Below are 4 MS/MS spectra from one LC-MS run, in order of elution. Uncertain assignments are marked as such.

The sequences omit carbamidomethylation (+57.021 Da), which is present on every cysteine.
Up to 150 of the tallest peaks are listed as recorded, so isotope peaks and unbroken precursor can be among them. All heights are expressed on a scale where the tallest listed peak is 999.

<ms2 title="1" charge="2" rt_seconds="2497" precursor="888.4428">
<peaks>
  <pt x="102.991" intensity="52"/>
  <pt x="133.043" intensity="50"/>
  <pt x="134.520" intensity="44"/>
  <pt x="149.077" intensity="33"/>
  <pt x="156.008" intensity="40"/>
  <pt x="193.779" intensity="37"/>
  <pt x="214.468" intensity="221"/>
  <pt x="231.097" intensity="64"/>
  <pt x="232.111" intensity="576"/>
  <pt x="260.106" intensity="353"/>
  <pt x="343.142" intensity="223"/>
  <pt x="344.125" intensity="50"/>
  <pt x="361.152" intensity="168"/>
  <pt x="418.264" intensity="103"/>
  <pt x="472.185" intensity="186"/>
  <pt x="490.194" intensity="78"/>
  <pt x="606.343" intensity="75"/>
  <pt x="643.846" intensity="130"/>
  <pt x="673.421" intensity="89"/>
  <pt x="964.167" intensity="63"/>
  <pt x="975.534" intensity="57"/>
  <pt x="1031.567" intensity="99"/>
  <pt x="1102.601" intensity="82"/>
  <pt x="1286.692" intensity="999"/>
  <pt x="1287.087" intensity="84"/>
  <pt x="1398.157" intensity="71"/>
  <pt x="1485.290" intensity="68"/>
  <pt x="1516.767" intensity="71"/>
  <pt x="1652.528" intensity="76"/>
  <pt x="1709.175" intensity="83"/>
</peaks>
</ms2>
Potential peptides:
- CVTEPSAGSDVAAIK(ac)TK (fairly high)
Chemical formula: C74H126N20O28S; Intensity explained: 76%
Matched peaks:
- y3 +K(ac)TK, 418.26
- y6 +AAI, 673.42
- y10, 1031.57
- y11 +A, 1102.60
- y13 +PS, 1286.69
- y13^2, 643.85
- y15 +TE, 1516.77
- b2 +CV, 260.11
- b3 +T, 361.15
- b4 +E, 490.19
- b3-H2O, 343.14
- b4-H2O, 472.19
- a1, 133.04
- a2, 232.11
- internal TE, 231.10

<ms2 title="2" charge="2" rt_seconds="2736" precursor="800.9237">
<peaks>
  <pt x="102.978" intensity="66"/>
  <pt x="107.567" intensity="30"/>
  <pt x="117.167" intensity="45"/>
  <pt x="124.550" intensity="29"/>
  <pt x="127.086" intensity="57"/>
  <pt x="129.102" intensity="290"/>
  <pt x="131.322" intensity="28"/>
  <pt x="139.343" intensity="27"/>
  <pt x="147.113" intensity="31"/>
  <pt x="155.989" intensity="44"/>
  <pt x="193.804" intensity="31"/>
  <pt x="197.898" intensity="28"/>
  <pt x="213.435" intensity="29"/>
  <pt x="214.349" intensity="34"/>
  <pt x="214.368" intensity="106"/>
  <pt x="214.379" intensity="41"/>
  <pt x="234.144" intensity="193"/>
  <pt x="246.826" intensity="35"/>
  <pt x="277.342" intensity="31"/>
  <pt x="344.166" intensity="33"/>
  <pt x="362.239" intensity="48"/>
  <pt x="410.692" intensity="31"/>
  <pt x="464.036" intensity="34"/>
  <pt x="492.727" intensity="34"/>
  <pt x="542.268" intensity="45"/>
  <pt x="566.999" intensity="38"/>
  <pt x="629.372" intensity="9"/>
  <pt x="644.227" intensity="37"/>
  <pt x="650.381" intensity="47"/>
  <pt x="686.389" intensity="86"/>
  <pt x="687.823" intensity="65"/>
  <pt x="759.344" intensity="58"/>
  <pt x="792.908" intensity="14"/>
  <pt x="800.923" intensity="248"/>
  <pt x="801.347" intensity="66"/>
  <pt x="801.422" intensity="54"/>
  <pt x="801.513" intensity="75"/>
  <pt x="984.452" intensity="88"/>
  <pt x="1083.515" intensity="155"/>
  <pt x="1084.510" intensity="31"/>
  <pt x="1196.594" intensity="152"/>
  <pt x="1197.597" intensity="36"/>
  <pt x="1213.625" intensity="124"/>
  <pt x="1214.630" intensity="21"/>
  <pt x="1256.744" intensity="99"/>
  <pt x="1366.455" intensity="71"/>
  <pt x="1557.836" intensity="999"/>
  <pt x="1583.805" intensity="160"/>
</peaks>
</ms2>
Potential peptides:
- ADDGRPFPQVIK(ac)SK at M+1 (medium)
Matched peaks:
- y1 +K, 147.11
- y2 +S, 234.14
- b7, 759.34
- b9 +PQ, 984.45
- b9^2, 492.73
- b10 +V, 1083.52
- b10^2, 542.27
- b11 +I, 1196.59
- y1-H2O, 129.10
- b10+i, 1084.51
- b11+i, 1197.60

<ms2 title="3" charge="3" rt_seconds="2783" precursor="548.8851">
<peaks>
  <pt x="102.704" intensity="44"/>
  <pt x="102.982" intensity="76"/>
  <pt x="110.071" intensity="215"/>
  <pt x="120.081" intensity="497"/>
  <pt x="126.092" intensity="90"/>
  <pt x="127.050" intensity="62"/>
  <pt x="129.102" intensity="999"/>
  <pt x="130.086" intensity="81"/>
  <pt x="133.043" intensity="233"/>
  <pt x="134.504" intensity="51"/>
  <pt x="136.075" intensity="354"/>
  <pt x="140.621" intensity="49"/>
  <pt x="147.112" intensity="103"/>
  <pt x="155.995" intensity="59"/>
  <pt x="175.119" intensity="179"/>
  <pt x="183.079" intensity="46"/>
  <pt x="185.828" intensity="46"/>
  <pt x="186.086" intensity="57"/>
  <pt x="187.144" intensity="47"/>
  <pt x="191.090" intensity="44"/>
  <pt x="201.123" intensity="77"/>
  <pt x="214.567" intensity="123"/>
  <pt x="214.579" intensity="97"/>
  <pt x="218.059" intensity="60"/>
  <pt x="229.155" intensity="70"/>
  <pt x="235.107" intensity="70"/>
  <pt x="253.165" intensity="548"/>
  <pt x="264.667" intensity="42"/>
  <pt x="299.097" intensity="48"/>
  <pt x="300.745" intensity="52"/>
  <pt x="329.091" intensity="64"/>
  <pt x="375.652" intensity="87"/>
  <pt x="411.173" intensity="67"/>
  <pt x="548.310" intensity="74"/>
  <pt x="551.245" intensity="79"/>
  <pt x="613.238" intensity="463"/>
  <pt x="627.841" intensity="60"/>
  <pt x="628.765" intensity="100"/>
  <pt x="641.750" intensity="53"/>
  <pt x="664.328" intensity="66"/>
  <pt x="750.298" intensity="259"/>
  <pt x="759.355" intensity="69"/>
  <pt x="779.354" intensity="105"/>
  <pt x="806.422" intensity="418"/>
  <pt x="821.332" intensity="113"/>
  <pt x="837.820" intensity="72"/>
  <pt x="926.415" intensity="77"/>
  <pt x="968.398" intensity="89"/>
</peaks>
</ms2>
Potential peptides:
- CGQCK(ac)FAHYCDR at M+1 (fairly high)
- CGQ(deam)CK(ac)FAHYCDR (very low)
The extra dalton could be deamidation or an isotope peak.
Chemical formula: C67H98N22O21S3; Intensity explained: 41%
Matched peaks (top candidate):
- y1 +R, 175.12
- y4 +YCD, 613.24
- y5 +H, 750.30
- y5^2, 375.65
- y6 +A, 821.33
- y6^2, 411.17
- y7 +F, 968.40
- b2 +CG, 218.06
- b3-NH3, 329.09
- a1, 133.04
- immonium H, 110.07
- immonium F, 120.08
- immonium K(ac)-NH3, 126.09
- immonium Y, 136.08

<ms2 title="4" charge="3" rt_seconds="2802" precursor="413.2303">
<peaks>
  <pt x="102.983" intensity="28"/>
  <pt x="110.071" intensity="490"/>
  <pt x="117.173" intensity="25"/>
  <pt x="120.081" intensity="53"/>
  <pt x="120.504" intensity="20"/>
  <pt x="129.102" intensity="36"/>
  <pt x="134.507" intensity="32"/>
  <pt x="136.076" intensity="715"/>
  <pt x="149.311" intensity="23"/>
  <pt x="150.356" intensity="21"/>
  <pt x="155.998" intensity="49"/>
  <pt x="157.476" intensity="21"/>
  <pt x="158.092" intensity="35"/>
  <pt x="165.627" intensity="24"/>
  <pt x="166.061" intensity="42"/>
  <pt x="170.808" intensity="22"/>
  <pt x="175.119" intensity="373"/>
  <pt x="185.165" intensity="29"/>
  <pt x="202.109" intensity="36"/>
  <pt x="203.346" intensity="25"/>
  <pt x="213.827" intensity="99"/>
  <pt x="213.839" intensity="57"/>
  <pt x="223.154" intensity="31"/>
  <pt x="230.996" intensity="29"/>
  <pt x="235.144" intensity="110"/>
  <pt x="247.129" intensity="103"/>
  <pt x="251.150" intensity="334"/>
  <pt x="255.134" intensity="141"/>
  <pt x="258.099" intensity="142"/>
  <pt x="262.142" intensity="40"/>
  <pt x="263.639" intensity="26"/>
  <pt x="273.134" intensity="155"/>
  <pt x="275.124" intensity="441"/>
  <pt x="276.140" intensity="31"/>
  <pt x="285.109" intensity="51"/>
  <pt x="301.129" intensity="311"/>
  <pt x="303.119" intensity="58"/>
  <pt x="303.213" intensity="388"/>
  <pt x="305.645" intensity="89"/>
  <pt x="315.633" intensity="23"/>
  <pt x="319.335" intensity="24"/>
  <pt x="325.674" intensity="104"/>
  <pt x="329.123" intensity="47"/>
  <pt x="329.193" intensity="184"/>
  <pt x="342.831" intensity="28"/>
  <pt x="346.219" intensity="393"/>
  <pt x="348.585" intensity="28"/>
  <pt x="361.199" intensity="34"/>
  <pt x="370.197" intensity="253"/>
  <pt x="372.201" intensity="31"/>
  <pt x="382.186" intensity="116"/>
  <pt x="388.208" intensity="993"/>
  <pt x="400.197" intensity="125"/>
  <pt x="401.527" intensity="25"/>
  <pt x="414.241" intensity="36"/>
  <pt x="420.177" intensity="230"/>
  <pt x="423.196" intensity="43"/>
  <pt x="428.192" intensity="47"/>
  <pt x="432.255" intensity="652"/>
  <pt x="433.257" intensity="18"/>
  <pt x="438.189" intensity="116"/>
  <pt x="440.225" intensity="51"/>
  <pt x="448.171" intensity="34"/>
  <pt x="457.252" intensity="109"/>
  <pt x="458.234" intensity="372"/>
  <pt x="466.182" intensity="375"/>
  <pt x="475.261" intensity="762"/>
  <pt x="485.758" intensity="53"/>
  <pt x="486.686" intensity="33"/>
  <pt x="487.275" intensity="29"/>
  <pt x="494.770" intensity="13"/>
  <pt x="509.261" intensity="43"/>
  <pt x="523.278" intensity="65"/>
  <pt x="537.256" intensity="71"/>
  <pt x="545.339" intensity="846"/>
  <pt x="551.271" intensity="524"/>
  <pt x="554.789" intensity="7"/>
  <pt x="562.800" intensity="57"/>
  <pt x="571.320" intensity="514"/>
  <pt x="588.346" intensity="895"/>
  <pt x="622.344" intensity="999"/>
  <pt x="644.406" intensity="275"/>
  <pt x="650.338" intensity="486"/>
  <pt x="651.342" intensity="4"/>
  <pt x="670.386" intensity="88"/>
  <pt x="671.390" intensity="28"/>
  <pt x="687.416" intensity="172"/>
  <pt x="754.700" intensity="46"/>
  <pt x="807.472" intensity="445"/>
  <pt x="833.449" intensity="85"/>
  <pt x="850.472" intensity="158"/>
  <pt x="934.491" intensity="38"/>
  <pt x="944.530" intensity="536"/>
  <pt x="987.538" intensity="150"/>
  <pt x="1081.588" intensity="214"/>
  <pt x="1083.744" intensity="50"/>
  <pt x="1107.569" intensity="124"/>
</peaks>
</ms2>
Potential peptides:
- IHHYVIEK(carb)R (fairly high)
Chemical formula: C56H88N18O14; Intensity explained: 64%
Matched peaks:
- y1 +R, 175.12
- y2 +K(carb), 346.22
- y3 +E, 475.26
- y4 +I, 588.35
- y5 +V, 687.42
- y6 +Y, 850.47
- y7 +H, 987.54
- y8^2 +H, 562.80
- b2 +IH, 251.15
- b3 +H, 388.21
- b4 +Y, 551.27
- b4^2, 276.14
- b5 +V, 650.34
- b5^2, 325.67
- y1-NH3, 158.09
- y2-NH3, 329.19
- y3-H2O, 457.25
- y3-NH3, 458.23
- y4-NH3, 571.32
- y5-NH3, 670.39
- y6-NH3, 833.45
- y7-NH3^2, 485.76
- y8-NH3, 1107.57
- b3-H2O, 370.20
- b8-H2O^2, 523.28
- a2, 223.15
- a5, 622.34
- internal HH-CO, 247.13
- internal HY-CO, 273.13
- internal HH, 275.12
- internal HY, 301.13
- internal HYV, 400.20
- internal HHY, 438.19
- internal HHYV, 537.26
- immonium H, 110.07
- immonium Y, 136.08
- b5+i, 651.34
- y5-NH3+i, 671.39

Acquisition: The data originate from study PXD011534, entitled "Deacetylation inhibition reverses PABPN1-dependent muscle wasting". The material is from Mus musculus. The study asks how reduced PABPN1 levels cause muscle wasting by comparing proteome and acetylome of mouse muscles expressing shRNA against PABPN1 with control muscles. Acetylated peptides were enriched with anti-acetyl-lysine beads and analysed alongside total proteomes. Sample details: genotype: PABPN1 knockdown (shRNA); extract: acetyl-lysine peptide enrichment. The peptides come from proteins digested with trypsin. Acquisition instrument: Q Exactive.